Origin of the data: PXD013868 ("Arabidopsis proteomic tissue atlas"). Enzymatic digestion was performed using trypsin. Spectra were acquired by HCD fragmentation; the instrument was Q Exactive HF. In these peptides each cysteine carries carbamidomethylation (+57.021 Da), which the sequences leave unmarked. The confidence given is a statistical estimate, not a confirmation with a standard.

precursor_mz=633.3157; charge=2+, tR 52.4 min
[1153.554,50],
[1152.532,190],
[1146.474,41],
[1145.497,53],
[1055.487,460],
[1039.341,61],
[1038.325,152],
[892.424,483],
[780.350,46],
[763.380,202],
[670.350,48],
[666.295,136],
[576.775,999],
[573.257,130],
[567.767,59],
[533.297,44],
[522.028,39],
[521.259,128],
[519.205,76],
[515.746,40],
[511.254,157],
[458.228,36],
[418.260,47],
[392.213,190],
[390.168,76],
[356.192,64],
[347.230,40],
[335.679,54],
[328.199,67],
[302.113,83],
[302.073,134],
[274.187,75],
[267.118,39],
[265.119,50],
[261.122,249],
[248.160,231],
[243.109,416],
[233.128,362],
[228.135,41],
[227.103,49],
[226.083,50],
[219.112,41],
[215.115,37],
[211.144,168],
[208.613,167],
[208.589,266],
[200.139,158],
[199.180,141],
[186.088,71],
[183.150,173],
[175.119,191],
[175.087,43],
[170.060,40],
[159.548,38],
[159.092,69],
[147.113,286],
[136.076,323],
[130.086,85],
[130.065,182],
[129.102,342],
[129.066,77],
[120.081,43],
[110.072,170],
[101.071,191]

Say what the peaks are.
147.113 = y1+, 248.160 = y2+, 392.213 = y4+, 521.259 = y5+, 763.380 = y7+, 892.424 = y8+, 1055.487 = y9+, 1152.532 = y10+, 576.775 = y10++, 211.144 = b2+, 129.102 = y1-H2O+, 130.086 = y1-NH3+, 567.767 = y10-H2O++, 356.192 = b3-H2O+, 183.150 = a2+, 233.128 = PY-CO internal, 261.122 = PY internal, 390.168 = PYE internal, 519.205 = PYEE internal, 136.076 = immonium Y

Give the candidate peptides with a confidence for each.
IPYEEIESGTK
Reliability: 0.99